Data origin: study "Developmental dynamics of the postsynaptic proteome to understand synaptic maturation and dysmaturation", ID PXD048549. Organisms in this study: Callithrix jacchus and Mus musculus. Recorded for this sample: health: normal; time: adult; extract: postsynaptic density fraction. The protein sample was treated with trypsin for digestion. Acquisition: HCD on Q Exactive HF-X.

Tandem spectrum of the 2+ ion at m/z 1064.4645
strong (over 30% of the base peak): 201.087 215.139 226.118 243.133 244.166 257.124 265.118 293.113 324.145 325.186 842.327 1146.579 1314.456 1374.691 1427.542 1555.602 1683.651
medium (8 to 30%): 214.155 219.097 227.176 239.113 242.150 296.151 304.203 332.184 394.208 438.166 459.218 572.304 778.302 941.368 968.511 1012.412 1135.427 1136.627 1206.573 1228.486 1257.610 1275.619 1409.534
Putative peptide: EYYSEADASHC(cm)IQQILEA [0.90]
Monoisotopic mass: 2126.9103 Da
Explained intensity: 40%
Backbone bonds with an ion: 7 of 17
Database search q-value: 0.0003
Residues whose order the peaks leave open: E1-Y2, Y3-C11, E17-A18
Annotation:
  201.087 y2-H2O
  219.097 y2
  265.118 a2
  293.113 b2
  332.184 y3
  438.166 b3-H2O
  778.302 b13^2
  842.327 b14^2
  1135.427 b10-H2O
  1314.456 b11
  1409.534 b12-H2O
  1427.542 b12
  1555.602 b13
  1683.651 b14